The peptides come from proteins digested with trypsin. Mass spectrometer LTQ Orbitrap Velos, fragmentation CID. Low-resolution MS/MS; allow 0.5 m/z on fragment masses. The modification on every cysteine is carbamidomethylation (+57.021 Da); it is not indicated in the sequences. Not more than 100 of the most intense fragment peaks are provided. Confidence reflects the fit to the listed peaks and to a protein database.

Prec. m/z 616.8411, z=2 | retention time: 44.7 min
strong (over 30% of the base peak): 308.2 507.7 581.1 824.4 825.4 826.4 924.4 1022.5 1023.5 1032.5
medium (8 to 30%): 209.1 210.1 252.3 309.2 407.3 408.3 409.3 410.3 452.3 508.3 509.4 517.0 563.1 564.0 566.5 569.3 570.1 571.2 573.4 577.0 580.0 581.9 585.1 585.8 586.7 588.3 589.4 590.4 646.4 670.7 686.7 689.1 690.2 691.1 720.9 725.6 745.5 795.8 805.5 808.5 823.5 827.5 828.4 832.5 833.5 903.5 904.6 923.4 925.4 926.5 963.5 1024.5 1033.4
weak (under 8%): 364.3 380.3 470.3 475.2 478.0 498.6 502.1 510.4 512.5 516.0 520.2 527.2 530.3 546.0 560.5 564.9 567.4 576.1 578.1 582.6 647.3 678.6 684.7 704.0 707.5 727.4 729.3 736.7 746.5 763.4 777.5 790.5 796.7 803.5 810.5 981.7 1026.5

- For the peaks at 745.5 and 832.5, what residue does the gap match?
  The two peaks differ by 87.0; this matches serine (S), residue mass 87.0.

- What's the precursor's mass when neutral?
  A neutral mass of 1231.668 Da follows from (m/z − 1.00728) × 2.

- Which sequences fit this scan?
  SIEASVHVSAPK[Label:13C(6)15N(2)] [0.99]

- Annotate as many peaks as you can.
  y2+ 252.3; y4+ 410.3; y9++ 452.3; b5-H2O+ 470.3; y5+ 509.4; y5+ 13C 510.4; b6-H2O+ 569.3; y11++ 573.4; y6+ 646.4; y6+ 13C 647.3; y7-H2O+ 727.4; y7+ 745.5; y7+ 13C 746.5; b8-H2O+ 805.5; b8+ 823.5; y8+ 832.5; y8+ 13C 833.5; y9+ 903.5; y9+ 13C 904.6; b10-H2O+ 963.5; y10+ 1032.5; y10+ 13C 1033.4

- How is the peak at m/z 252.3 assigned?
  m/z: 252.3 | Ion: y2+ | Description: the last 2 residues (PK), charge 1+

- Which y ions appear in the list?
  y2, y4, y5, y6, y7, y8, y9, y10 and y11.

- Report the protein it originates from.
  Protein AHNAK2 (AHNAK2, Q8IVF2), residues 3821 to 3832.